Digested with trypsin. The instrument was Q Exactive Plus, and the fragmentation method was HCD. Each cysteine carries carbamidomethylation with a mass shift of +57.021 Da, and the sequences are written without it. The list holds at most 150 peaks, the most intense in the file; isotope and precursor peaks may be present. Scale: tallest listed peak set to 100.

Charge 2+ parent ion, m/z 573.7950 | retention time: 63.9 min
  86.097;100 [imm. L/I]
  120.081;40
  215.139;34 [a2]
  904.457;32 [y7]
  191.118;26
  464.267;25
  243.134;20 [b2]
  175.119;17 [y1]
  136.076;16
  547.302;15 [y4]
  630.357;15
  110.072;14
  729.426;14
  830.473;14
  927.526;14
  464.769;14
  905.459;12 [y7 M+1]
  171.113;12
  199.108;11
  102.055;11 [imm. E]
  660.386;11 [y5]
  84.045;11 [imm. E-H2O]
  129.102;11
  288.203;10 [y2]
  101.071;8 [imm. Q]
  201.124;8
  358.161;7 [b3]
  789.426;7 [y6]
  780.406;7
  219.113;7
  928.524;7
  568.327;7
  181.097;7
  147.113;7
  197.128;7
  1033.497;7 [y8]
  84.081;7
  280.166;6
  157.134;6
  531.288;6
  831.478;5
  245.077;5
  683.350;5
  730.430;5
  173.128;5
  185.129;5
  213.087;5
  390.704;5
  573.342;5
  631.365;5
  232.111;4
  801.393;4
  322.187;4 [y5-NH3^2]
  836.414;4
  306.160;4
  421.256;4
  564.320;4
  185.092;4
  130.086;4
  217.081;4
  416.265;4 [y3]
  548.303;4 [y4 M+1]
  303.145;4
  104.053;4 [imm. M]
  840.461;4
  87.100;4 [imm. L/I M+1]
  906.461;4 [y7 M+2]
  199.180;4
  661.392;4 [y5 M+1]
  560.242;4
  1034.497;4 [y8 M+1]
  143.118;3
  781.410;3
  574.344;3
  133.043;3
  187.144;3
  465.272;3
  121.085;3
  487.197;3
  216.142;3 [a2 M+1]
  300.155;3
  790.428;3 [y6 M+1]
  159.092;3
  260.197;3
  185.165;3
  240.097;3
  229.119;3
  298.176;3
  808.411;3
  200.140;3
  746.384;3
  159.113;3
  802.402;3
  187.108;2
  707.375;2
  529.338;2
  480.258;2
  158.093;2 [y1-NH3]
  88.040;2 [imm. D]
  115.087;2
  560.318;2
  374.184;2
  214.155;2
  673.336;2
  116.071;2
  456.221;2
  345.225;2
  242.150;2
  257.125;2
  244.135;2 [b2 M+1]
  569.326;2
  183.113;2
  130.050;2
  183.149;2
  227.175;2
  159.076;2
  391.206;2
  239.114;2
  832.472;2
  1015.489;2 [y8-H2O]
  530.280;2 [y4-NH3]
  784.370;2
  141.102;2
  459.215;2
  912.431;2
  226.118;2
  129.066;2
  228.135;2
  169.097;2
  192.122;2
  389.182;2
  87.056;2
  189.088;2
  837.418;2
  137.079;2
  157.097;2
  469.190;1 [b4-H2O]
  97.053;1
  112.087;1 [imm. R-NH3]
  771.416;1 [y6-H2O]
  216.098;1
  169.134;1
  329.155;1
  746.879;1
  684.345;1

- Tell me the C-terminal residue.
  It is arginine (R).

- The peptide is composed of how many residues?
  Its length is 9 residues.

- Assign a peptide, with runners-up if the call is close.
  #1 LEDEIMQLR (prob. 0.99)

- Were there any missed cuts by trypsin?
  None present.